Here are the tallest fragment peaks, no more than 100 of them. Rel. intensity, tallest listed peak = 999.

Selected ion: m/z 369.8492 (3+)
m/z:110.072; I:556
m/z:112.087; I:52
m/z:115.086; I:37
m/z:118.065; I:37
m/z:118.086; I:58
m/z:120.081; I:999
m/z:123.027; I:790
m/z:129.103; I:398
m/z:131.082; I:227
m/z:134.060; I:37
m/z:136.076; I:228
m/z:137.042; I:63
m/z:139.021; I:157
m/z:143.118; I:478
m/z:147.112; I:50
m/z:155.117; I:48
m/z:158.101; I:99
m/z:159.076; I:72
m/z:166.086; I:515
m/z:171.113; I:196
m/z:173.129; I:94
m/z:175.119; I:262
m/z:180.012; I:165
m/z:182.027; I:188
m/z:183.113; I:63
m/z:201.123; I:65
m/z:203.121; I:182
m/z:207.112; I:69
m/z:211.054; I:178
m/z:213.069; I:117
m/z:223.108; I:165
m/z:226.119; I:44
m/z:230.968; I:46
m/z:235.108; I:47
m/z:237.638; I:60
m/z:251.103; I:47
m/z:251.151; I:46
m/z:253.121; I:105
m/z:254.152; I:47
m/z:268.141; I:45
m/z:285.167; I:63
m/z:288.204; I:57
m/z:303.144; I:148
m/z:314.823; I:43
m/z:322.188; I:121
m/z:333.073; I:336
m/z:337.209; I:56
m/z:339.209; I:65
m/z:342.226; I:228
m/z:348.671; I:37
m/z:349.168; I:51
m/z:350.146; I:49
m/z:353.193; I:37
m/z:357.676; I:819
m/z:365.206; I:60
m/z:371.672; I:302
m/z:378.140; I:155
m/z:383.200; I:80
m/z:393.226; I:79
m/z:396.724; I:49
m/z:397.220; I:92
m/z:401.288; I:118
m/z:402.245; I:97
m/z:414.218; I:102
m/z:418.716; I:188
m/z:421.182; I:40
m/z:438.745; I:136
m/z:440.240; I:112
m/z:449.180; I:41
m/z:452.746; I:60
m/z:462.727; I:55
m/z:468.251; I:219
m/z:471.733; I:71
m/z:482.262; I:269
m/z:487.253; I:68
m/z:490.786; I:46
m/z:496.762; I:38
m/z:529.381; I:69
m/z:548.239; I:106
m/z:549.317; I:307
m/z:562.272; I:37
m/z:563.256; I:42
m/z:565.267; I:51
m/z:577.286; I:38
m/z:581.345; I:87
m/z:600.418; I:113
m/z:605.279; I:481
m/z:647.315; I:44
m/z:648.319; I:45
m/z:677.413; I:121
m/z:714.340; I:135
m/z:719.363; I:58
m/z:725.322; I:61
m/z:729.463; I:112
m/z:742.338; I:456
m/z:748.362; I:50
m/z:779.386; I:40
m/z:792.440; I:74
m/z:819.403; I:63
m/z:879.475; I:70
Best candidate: [-17.0265]-QEHARHISF
Confidence: almost certain
Competing matches: none
Modified residues: cyclisation to pyroglutamate on the N-terminus; Elemental formula: C49H70N16O14; Backbone bonds with an ion: 6 of 8; Protein: Disks large-associated protein 5 (DLGAP5, Q15398); Location: 823-831; Protein's organism: Homo sapiens; Residues the ladder does not order: Q1-H3
Labelled peaks: y1 +F at 166.086; y2 +S at 253.121; b3 +[-17.0265]-QEH at 378.140; b4 +A at 449.180; b5 +R at 605.279; b5(2+) at 303.144; b6 +H at 742.338; b6(2+) at 371.672; b8(2+) +IS at 471.733; y2-H2O at 235.108; b6-NH3 at 725.322; b8-H2O(2+) at 462.727; a3 at 350.146; a4 at 421.182; a5 at 577.286; a6 at 714.340; int(HAR) at 365.206; immonium H at 110.072; immonium R-NH3 at 112.087; immonium F at 120.081
Probably mixed in: MVSDKFQVR/3 at m/z 370.53, with y1 at 175.119; y3 at 402.245; y4 at 549.317; y5 at 677.413; y6 at 792.440; y7 at 879.475

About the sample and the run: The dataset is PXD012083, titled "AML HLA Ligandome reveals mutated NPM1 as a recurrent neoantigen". Species: Homo sapiens. Sample conditions: clinical group: acute myeloid leukemia; extract: HLA-bound peptides (immunoprecipitation). Was there a digestion step? No, the peptides were measured without protease treatment. Fragmentation method: HCD.